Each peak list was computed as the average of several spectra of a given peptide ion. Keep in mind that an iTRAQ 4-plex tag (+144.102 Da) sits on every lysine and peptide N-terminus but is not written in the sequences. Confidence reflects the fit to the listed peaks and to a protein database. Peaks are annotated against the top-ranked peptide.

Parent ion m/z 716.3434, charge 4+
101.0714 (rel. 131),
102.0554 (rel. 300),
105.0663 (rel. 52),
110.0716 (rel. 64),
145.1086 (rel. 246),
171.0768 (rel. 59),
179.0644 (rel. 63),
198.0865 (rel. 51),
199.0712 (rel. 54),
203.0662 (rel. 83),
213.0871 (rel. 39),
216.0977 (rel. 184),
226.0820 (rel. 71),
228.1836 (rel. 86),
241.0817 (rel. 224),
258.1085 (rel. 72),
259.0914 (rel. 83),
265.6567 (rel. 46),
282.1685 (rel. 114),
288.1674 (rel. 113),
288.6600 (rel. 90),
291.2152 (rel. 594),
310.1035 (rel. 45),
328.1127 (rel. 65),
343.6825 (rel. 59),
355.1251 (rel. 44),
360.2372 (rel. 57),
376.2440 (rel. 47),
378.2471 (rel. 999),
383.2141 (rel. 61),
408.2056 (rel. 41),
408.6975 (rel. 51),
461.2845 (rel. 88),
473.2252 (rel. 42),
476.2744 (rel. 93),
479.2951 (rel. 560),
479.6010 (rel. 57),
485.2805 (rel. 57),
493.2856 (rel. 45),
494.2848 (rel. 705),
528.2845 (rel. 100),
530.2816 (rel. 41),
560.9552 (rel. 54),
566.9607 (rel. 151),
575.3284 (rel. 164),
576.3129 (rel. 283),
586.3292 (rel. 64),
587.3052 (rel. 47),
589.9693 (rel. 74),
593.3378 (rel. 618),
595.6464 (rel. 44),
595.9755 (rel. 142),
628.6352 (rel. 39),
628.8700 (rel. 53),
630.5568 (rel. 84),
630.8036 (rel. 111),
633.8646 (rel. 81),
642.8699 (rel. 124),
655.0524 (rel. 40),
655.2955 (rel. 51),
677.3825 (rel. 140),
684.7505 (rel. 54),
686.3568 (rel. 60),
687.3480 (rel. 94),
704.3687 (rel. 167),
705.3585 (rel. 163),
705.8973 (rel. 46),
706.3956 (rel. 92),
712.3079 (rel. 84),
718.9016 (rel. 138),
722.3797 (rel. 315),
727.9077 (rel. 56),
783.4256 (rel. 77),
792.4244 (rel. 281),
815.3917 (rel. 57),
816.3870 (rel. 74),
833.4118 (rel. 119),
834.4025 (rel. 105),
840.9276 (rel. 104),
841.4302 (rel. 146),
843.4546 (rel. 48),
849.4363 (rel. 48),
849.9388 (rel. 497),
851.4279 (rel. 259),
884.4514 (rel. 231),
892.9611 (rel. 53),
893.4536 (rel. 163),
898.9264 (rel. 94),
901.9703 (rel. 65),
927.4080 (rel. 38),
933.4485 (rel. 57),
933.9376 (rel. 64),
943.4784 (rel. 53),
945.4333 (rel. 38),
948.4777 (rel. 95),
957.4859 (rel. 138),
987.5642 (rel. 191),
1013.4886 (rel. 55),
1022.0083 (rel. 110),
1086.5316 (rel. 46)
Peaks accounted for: 101.0714 = immonium Q, 102.0554 = immonium E, 110.0716 = immonium H, 145.1086 = whole tag, 198.0865 = internal SQ-H2O, 203.0662 = internal DS, 216.0977 = internal SQ, 241.0817 = internal EE-H2O, 258.1085 = internal QE, 259.0914 = internal EE, 282.1685 = b1, 288.1674 = y4-H2O 2+, 288.6600 = y4-NH3 2+, 291.2152 = y1, 360.2372 = y2-H2O, 378.2471 = y2, 383.2141 = b2, 461.2845 = y3-H2O, 479.2951 = y3, 485.2805 = b6-H2O 2+, 494.2848 = b6 2+, 530.2816 = b3, 575.3284 = y4-H2O, 576.3129 = y4-NH3, 586.3292 = b8 2+, 587.3052 = b4, 593.3378 = y4, 628.6352 = b14 3+, 633.8646 = b9-H2O 2+, 642.8699 = b9 2+, 677.3825 = b10-H3PO4 2+, 704.3687 = y5-H2O, 705.3585 = y5-NH3, 722.3797 = y5, 727.9077 = b11-H3PO4 2+, 792.4244 = b12-H3PO4 2+, 833.4118 = y6-H2O, 834.4025 = y6-NH3, 849.9388 = b13-H3PO4 2+, 851.4279 = y6, 893.4536 = b14-H3PO4 2+, 898.9264 = b13 2+, 933.9376 = b14-NH3 2+, 957.4859 = b15-H3PO4 2+, 987.5642 = b6, 1022.0083 = b16-H3PO4 2+, 1086.5316 = b17-H3PO4 2+
Best hit: HTFGQKPSLS[Phospho]TEDSQEENTSK
Probability correct: 0.80
Also possible: HTFGQKPS[Phospho]LSTEDSQEENTSK - 0.10; HTFGQKPSLST[Phospho]EDSQEENTSK - 0.05
The fragments leave the site open.
Protein match: FYN-binding protein 1 (Fyb1, O35601); Protein positions: 194-214

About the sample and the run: The sample was sourced from Mus musculus. How were the ions fragmented? By HCD.